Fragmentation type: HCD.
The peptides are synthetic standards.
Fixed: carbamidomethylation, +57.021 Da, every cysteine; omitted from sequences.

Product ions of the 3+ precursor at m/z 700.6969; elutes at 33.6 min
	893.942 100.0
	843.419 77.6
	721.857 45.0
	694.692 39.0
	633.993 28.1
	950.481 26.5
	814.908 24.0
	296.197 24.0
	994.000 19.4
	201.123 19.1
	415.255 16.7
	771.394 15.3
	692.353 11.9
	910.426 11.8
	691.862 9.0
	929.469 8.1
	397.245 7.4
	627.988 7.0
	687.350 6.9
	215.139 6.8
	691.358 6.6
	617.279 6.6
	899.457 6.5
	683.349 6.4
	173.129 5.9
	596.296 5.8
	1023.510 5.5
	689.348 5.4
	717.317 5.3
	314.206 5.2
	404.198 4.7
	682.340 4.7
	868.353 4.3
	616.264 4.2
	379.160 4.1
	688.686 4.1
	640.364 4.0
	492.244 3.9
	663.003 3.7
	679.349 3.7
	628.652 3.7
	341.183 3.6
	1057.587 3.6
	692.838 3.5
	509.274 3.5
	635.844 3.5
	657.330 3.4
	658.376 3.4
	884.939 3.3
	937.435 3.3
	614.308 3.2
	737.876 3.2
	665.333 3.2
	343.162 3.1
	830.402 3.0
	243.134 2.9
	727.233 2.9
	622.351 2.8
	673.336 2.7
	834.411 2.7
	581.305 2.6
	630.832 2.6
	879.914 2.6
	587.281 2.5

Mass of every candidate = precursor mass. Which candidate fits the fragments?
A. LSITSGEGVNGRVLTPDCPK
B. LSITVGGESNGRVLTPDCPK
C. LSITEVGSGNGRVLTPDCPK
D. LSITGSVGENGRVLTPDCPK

D = LSITGSVGENGRVLTPDCPK. Tally of matched b and y ions: 14 for A, 13 for B, 14 for C and 16 for D.

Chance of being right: 99%
Identified fragments: 173.129: a2, 201.123: b2, 215.139: IT internal, 296.197: b3-H2O, 314.206: b3, 397.245: b4-H2O, 404.198: y3, 415.255: b4, 596.296: y17+++, 633.993: y18+++, 635.844: b13++, 640.364: b7-H2O, 658.376: b7, 663.003: y19+++, 694.692: prec-H2O+++, 717.317: y6, 721.857: y13++, 771.394: y14++, 814.908: y15++, 830.402: y7, 834.411: y16-H2O++, 843.419: y16++, 884.939: y17-H2O++, 893.942: y17++, 929.469: y8, 950.481: y18++, 994.000: y19++